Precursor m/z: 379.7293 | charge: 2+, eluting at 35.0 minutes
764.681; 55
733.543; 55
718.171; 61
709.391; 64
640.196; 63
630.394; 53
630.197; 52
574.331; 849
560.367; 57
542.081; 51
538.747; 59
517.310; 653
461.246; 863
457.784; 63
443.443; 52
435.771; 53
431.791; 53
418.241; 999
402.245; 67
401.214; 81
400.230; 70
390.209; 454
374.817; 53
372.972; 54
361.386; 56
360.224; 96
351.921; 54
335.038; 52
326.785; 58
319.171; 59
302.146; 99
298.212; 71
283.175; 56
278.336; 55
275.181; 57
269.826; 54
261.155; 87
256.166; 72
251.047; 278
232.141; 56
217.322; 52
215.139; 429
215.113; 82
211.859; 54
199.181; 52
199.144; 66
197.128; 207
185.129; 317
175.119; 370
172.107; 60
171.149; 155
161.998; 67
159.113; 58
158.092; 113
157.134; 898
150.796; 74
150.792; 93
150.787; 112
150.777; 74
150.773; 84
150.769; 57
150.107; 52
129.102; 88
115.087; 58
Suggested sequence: ALLAASGR, probability 0.98
Molecular formula: C32H59N11O10
Explained intensity: 44%
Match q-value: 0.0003
Species: Chlamydomonas reinhardtii
Measured neutral mass: 757.444 Da
Order taken from the database: A1-L2
Matched peaks:
764.681; 55 ?
733.543; 55 ?
718.171; 61 ?
709.391; 64 ?
640.196; 63 ?
630.394; 53 ?
630.197; 52 ?
574.331; 849 y6
560.367; 57 ?
542.081; 51 ?
538.747; 59 ?
517.310; 653 ?
461.246; 863 y5
457.784; 63 ?
443.443; 52 ?
435.771; 53 ?
431.791; 53 ?
418.241; 999 ?
402.245; 67 ?
401.214; 81 ?
400.230; 70 ?
390.209; 454 y4
374.817; 53 ?
372.972; 54 ?
361.386; 56 ?
360.224; 96 ?
351.921; 54 ?
335.038; 52 ?
326.785; 58 ?
319.171; 59 y3
302.146; 99 y3-NH3
298.212; 71 b3
283.175; 56 ?
278.336; 55 ?
275.181; 57 ?
269.826; 54 ?
261.155; 87 ?
256.166; 72 internal LAA
251.047; 278 ?
232.141; 56 y2
217.322; 52 ?
215.139; 429 ?
215.113; 82 y2-NH3
211.859; 54 ?
199.181; 52 ?
199.144; 66 ?
197.128; 207 ?
185.129; 317 b2
175.119; 370 y1
172.107; 60 ?
171.149; 155 ?
161.998; 67 ?
159.113; 58 ?
158.092; 113 y1-NH3
157.134; 898 a2
150.796; 74 ?
150.792; 93 ?
150.787; 112 ?
150.777; 74 ?
150.773; 84 ?
150.769; 57 ?
150.107; 52 ?
129.102; 88 ?
115.087; 58 ?

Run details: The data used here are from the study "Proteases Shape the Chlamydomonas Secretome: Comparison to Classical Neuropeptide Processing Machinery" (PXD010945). Sample from Chlamydomonas reinhardtii. Sample conditions: material: soluble secretome of mating gametes; extract: SDS-PAGE gel slice, tryptic digest. The peptides result from digestion with trypsin. For these measurements the instrument was Orbitrap Fusion.